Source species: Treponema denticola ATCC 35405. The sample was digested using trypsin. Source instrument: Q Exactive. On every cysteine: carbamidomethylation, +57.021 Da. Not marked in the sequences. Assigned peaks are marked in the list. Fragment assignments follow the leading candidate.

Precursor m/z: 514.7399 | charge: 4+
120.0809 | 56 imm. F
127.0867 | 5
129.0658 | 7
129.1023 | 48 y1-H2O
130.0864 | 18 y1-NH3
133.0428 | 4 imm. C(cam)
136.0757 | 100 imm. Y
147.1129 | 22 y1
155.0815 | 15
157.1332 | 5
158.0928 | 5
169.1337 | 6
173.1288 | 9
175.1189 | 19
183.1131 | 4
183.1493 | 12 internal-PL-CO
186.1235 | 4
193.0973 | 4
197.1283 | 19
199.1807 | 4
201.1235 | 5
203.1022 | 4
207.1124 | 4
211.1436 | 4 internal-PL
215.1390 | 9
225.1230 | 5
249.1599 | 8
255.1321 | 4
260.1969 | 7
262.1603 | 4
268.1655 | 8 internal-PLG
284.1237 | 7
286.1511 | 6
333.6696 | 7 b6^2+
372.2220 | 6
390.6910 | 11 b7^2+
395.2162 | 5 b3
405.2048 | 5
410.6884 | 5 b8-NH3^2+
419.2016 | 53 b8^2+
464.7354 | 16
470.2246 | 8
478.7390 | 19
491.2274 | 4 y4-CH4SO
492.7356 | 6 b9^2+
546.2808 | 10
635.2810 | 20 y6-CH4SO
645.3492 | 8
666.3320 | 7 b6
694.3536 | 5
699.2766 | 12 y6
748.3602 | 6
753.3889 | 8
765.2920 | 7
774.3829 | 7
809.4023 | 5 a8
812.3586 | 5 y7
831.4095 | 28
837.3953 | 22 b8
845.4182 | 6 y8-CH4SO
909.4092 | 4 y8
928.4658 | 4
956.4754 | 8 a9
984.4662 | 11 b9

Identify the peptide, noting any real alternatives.
1) RTHGVDNGFYPLGSCTM(ox)K	high, 99%